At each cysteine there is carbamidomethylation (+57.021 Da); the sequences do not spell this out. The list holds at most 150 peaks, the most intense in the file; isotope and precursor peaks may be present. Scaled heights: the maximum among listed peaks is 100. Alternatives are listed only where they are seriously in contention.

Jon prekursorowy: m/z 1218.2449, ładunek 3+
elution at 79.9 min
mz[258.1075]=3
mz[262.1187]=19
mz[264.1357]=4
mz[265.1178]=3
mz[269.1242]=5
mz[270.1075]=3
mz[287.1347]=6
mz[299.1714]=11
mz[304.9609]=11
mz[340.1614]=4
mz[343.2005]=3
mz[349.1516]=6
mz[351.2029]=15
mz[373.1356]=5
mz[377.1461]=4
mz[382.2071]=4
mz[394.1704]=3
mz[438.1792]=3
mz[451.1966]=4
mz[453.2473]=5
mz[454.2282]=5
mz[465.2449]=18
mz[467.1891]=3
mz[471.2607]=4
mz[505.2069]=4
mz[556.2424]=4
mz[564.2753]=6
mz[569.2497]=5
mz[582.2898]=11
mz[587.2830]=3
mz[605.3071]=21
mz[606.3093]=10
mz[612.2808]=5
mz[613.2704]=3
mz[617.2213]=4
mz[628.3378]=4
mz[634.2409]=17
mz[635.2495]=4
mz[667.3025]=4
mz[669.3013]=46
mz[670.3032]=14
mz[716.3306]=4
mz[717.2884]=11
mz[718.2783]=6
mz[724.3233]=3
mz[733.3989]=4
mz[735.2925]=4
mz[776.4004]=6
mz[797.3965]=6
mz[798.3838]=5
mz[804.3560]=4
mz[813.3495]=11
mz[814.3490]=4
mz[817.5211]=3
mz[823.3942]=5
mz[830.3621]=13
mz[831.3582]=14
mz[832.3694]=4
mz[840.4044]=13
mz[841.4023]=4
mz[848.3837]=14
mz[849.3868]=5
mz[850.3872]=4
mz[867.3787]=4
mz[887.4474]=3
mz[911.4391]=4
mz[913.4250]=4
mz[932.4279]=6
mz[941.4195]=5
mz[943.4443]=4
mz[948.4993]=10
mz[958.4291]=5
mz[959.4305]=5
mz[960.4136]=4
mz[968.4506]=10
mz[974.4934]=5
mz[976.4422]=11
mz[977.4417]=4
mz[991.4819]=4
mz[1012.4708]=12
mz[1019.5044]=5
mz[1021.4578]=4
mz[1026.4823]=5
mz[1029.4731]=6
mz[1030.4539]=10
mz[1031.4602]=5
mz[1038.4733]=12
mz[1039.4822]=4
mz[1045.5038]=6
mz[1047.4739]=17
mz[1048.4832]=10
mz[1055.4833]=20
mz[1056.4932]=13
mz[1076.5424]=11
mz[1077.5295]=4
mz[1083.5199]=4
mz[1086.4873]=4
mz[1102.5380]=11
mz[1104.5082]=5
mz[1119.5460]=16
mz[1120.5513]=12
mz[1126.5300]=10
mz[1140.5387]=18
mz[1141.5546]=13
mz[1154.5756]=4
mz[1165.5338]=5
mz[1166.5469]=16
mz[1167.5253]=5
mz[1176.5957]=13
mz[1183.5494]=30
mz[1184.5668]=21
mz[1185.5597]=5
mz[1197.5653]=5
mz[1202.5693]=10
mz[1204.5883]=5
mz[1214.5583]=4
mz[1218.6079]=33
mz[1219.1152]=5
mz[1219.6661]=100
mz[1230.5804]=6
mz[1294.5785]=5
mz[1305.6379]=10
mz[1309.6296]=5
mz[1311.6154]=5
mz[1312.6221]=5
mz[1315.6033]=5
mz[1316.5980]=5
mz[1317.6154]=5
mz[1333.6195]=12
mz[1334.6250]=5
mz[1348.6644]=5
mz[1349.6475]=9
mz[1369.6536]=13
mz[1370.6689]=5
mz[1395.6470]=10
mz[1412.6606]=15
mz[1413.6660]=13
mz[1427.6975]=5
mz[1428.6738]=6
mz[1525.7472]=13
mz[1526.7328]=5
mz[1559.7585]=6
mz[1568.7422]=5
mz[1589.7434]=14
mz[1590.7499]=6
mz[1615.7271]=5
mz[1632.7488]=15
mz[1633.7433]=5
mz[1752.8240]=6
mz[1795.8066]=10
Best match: NFDQETLQAGQTLIGLQYGYTQGASQK(carb)GM(ox)NFGK 90%
Calculated mass: 3651.7264 Da | Measured neutral mass: 3651.713 Da | Stretches of unproven order: N1-F2, Q11-T12, G15-Q17, G19-Y20, F31-K33
Assigned peaks:
669.3013 y6
1183.5494 y11
605.3071 y6-CH4SO
1055.4833 y9
262.1187 b2
465.2449 y4
634.2409 b5
1047.4739 b9
351.2029 y3
1412.6606 y13
1632.7488 y15
670.3032 y6 M+1
848.3837 b7
831.3582 b7-NH3
840.4044 y7
1056.4932 y9 M+1
1413.6660 y13 M+1
830.3621 b7-H2O
1038.4733 y9-NH3
1333.6195 b12
976.4422 b8
717.2884 b6-H2O
299.1714 GLQ internal
968.4506 y8
1030.4539 b9-NH3
1795.8066 y16
1126.5300 y10
1202.5693 y22-NH3++
1048.4832 b9 M+1
1395.6470 y13-NH3
606.3093 y6-CH4SO M+1
349.1516 a3
718.2783 b6-NH3
1029.4731 b9-H2O
776.4004 y7-CH4SO
1559.7585 b14
1428.6738 b13-H2O
287.1347 GQT internal
849.3868 b7 M+1
1568.7422 y15-CH4SO
269.1242 GQT-H2O internal
1315.6033 b12-H2O
612.2808 y5
1311.6154 y12
1104.5082 b10
1348.6644 y13-CH4SO
959.4305 b8-H2O M+1
1031.4602 b9-NH3 M+1
1633.7433 y15 M+1
1615.7271 y15-NH3
373.1356 DQE internal
1312.6221 y12 M+1
1294.5785 y12-NH3
1316.5980 b12-H2O M+1
958.4291 b8-H2O
1165.5338 y11-H2O
1334.6250 b12 M+1
850.3872 b7 M+2
1214.5583 b11-H2O
377.1461 b3
617.2213 b5-NH3
1039.4822 y9-NH3 M+1
505.2069 b4
1086.4873 b10-H2O
977.4417 b8 M+1
735.2925 b6
841.4023 y7 M+1
635.2495 b5 M+1
258.1075 QE internal
343.2005 TLQ internal
265.1178 YT internal

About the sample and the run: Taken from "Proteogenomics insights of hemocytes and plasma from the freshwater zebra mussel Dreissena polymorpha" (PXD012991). The sample derives from Dreissena polymorpha. Digestion of the proteins employed trypsin. Spectra were acquired on Q Exactive.